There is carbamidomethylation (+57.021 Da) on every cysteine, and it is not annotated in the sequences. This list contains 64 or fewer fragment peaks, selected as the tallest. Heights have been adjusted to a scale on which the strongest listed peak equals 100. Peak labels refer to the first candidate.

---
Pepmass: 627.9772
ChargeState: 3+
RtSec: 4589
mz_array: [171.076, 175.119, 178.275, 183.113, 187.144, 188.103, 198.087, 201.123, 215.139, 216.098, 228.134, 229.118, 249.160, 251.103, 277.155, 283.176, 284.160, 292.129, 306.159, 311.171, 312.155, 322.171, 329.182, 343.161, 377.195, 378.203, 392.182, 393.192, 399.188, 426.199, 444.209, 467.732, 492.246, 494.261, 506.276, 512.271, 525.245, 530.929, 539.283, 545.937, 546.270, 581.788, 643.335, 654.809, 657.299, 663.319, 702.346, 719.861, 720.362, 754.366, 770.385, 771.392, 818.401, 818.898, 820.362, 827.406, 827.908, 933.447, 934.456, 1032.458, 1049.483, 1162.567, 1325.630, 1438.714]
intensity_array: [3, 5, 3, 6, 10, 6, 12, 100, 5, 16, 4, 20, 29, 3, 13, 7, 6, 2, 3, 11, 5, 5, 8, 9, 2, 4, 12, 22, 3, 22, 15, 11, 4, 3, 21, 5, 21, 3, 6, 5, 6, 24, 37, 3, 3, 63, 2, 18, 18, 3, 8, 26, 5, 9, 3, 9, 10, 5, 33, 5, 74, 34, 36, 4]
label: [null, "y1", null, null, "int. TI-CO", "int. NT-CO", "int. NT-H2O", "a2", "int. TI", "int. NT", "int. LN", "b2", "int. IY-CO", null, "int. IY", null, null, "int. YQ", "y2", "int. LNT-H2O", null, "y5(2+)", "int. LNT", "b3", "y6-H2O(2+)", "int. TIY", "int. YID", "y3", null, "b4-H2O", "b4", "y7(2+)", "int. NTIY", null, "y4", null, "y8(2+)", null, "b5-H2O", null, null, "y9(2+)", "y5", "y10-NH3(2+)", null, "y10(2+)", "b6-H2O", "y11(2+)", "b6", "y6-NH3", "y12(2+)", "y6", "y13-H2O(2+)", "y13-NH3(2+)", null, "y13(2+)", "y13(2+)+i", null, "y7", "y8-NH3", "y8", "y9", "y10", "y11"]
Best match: DLNTIYIDYQHLSMR
Reliability: 99%
Mods: none
Elemental formula: C83H128N22O26S
Mass error: +0.4 ppm
Matched intensity: 92%
Backbone bonds with an ion: 13 of 14
Protein match: DNA replication licensing factor MCM6 (MCM6, P53091)
Residues: 147-161
Neutral mass: 1880.910 Da
Termini: one end was not made by the enzyme
Order taken from the database: D1-L2

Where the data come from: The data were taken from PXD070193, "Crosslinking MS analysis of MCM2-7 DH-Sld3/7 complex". organism=Saccharomyces cerevisiae. Sample details: run type: fraction series; material: purified MCM2-7 double hexamer-Sld3/Sld7 protein complex; treatment: BS3 crosslinking; dose: 5 mM BS3; extract: tryptic peptides, size exclusion enriched crosslinked peptides; fraction: SEC fraction 10. The proteins underwent trypsin digestion. Instrument | Orbitrap Fusion Lumos.